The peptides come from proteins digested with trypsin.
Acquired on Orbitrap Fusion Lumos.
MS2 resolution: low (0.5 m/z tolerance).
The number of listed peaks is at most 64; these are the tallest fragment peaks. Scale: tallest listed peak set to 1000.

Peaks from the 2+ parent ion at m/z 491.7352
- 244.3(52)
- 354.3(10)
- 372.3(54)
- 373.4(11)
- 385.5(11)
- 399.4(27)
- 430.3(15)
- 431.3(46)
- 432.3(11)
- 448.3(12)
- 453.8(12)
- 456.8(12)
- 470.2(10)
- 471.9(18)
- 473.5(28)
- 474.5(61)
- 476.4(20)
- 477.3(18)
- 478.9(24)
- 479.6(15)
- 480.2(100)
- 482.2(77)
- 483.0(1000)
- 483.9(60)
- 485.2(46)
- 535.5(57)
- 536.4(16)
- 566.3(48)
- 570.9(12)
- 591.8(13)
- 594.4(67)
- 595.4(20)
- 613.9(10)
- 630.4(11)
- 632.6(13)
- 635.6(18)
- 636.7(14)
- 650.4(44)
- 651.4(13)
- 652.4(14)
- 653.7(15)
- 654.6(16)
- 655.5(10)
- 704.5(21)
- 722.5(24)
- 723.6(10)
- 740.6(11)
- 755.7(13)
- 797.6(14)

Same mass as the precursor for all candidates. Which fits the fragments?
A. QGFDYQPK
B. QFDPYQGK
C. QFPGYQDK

It's A: QGFDYQPK.

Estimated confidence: very likely
What each peak is:
* 483.0 = precursor-H2O^2+
* 594.4 = b5-NH3
* 535.5 = y4
* 372.3 = y3
* 244.3 = y2
* 431.3 = b4-NH3
* 650.4 = y5
* 399.4 = y6^2+
* 722.5 = b6-NH3
* 595.4 = b5-NH3 M+1
* 536.4 = y4 M+1
* 651.4 = y5 M+1
* 432.3 = b4-NH3 M+1
* 373.4 = y3 M+1
* 723.6 = b6-NH3 M+1